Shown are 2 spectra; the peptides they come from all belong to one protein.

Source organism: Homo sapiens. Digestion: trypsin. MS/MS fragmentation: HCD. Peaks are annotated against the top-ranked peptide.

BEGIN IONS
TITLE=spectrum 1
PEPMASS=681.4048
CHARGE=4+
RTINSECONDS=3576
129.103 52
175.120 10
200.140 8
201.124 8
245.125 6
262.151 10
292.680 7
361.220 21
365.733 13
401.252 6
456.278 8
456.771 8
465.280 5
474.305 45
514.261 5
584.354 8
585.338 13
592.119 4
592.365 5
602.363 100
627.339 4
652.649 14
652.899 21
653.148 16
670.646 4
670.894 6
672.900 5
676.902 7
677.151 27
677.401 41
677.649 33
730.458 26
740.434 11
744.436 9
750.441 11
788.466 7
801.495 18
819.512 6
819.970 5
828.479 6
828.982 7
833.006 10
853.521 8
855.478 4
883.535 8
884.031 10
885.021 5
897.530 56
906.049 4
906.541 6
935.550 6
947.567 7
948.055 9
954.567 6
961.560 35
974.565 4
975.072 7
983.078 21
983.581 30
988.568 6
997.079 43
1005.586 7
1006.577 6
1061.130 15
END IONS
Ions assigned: y1 at 175.12, y2 at 262.15, y3 at 361.22, y4 at 474.31, y5 at 602.36, y6 at 730.46, y6^2+ at 365.73, y7 at 801.50, y7^2+ at 401.25, y8^2+ at 465.28, y15^2+ at 828.48, y16^2+ at 885.02, y17^2+ at 935.55, y21^4+ at 592.12, y23^4+ at 652.65, b4 at 514.26, b6 at 740.43, b7 at 853.52, b8 at 954.57, b15^2+ at 833.01, b16^2+ at 897.53, b17^2+ at 961.56, b18^2+ at 997.08, b19^2+ at 1061.13, b20^3+ at 750.44, y2-NH3 at 245.13, y5-H2O at 584.35, y5-NH3 at 585.34, y5-H2O^2+ at 292.68, y8-H2O^2+ at 456.28, y8-NH3^2+ at 456.77, y15-NH3^2+ at 819.97, y18-H2O^2+ at 983.08, y18-NH3^2+ at 983.58, b18-NH3^2+ at 988.57, a2 at 201.12, precursor-H2O^4+ at 676.90, precursor-NH3^4+ at 677.15, internal AK at 200.14, y21^4+ isotope at 592.37, y23^4+ isotope at 652.90, y23^4+ 2nd isotope at 653.15, precursor-NH3^4+ isotope at 677.40, precursor-NH3^4+ 2nd isotope at 677.65, y15^2+ isotope at 828.98
Candidate sequences: {"DLERILLTLGIRLSAEQAKQLVSR": "99%"}

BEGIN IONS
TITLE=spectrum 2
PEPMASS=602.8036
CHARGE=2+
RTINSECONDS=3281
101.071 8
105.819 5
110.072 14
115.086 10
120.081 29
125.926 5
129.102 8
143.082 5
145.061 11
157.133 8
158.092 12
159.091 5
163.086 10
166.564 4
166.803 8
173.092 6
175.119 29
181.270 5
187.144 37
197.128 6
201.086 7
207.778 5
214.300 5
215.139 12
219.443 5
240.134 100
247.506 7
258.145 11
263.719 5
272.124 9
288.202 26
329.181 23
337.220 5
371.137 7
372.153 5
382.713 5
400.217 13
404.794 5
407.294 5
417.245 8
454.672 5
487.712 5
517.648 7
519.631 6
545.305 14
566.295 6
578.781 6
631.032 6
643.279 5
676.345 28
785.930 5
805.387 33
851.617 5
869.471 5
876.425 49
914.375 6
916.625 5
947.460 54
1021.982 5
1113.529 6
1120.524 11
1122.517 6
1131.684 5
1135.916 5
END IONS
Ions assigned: y1 at 175.12, y2 at 288.20, y3 at 417.25, y4 at 545.31, y5 at 676.35, y6 at 805.39, y7 at 876.43, y8 at 947.46, b1 at 145.06, b2 at 258.15, b3 at 329.18, b4 at 400.22, y1-NH3 at 158.09, b2-H2O at 240.13, internal AA-CO at 115.09, internal AA at 143.08, internal AE-CO at 173.09, internal AE at 201.09, internal AAE at 272.12, Q immonium at 101.07
Candidate sequences: {"(carb)-TLAAEMQELR": "99%"}

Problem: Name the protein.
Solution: Cell cycle and apoptosis regulator protein 2 (CCAR2, Q8N163).

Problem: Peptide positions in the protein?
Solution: DLERILLTLGIRLSAEQAKQLVSR (724-747), TLAAEMQELR (856-865).

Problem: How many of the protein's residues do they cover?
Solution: Together they cover 34 out of 923 residues (4%).